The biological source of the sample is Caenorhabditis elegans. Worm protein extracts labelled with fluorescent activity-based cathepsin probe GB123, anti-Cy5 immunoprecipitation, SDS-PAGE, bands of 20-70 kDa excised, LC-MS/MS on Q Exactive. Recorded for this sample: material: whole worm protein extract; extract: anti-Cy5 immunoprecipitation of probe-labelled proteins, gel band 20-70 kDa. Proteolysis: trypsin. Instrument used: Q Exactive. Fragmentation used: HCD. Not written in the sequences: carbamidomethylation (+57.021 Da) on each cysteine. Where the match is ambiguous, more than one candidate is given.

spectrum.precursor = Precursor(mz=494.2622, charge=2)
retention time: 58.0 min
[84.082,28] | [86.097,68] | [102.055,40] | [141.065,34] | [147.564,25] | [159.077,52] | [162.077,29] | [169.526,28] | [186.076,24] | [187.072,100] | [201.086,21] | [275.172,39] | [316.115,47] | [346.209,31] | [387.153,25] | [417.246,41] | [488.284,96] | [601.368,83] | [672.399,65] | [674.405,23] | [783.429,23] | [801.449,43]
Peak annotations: 84.082 is K-NH3 immonium; 86.097 is L/I immonium; 102.055 is a1; 159.077 is a2; 187.072 is b2; 201.086 is int EA; 275.172 is y2; 316.115 is b3; 387.153 is b4; 601.368 is y5; 801.449 is y7
Interpretation: EGEANVLQK
Certainty: strong, 90%
PTMs: none
Backbone bonds with an ion: 4 of 8
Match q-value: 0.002
From protein: cAMP-dependent protein kinase regulatory subunit (kin-2, P30625)
Species: Caenorhabditis elegans
Neutral mass: 986.510 Da